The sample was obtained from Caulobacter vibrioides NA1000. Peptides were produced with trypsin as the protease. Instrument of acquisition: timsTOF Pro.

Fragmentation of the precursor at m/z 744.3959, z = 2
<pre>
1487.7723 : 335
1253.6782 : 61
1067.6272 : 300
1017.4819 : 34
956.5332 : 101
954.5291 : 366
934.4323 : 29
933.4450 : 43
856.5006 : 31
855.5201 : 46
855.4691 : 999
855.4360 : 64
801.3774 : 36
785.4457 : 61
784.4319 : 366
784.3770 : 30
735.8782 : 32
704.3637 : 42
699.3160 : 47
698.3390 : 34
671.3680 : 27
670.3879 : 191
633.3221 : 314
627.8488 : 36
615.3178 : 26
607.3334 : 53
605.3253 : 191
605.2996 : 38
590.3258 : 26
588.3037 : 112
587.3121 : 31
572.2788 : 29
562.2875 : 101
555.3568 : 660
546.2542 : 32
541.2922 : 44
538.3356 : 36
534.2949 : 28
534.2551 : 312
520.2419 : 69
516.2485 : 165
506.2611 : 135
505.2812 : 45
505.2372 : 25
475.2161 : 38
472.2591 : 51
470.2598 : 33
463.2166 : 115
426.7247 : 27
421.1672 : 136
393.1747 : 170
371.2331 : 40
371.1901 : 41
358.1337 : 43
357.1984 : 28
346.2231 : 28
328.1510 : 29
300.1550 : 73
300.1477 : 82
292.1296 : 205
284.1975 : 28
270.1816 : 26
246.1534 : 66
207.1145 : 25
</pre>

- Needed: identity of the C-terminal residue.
  The residue is arginine (R).

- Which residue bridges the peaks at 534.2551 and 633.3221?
  gap=99.0670; residue=valine (V); residue mass=99.0684

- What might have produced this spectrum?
  AYGELVANDPLVAR
P(correct): 99%

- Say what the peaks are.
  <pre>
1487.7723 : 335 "n/a"
1253.6782 : 61 "y_12"
1067.6272 : 300 "y_10"
1017.4819 : 34 "n/a"
956.5332 : 101 "n/a"
954.5291 : 366 "y_9"
934.4323 : 29 "n/a"
933.4450 : 43 "b_9"
856.5006 : 31 "n/a"
855.5201 : 46 "n/a"
855.4691 : 999 "y_8"
855.4360 : 64 "n/a"
801.3774 : 36 "b_8-17"
785.4457 : 61 "n/a"
784.4319 : 366 "y_7"
784.3770 : 30 "n/a"
735.8782 : 32 "prec-17^2+"
704.3637 : 42 "b_7"
699.3160 : 47 "n/a"
698.3390 : 34 "n/a"
671.3680 : 27 "n/a"
670.3879 : 191 "y_6"
633.3221 : 314 "b_6"
627.8488 : 36 "n/a"
615.3178 : 26 "b_6-18"
607.3334 : 53 "n/a"
605.3253 : 191 "a_6"
605.2996 : 38 "n/a"
590.3258 : 26 "y_11-17^2+"
588.3037 : 112 "n/a"
587.3121 : 31 "n/a"
572.2788 : 29 "n/a"
562.2875 : 101 "n/a"
555.3568 : 660 "y_5"
546.2542 : 32 "n/a"
541.2922 : 44 "n/a"
538.3356 : 36 "y_5-17"
534.2949 : 28 "n/a"
534.2551 : 312 "b_5"
520.2419 : 69 "n/a"
516.2485 : 165 "b_5-18"
506.2611 : 135 "a_5"
505.2812 : 45 "n/a"
505.2372 : 25 "n/a"
475.2161 : 38 "n/a"
472.2591 : 51 "n/a"
470.2598 : 33 "n/a"
463.2166 : 115 "YGEL internal"
426.7247 : 27 "n/a"
421.1672 : 136 "b_4"
393.1747 : 170 "a_4"
371.2331 : 40 "n/a"
371.1901 : 41 "n/a"
358.1337 : 43 "n/a"
357.1984 : 28 "n/a"
346.2231 : 28 "n/a"
328.1510 : 29 "n/a"
300.1550 : 73 "GEL internal"
300.1477 : 82 "n/a"
292.1296 : 205 "b_3"
284.1975 : 28 "LVA internal"
270.1816 : 26 "n/a"
246.1534 : 66 "y_2"
207.1145 : 25 "a_2"
</pre>

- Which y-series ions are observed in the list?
  y2, y5, y6, y7, y8, y9, y10 and y12.

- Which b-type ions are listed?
  b3, b4, b5, b6, b7 and b9.

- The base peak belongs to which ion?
  The peak at m/z 855.4691 is y_8: the last 8 residues (ANDPLVAR), charge 1+.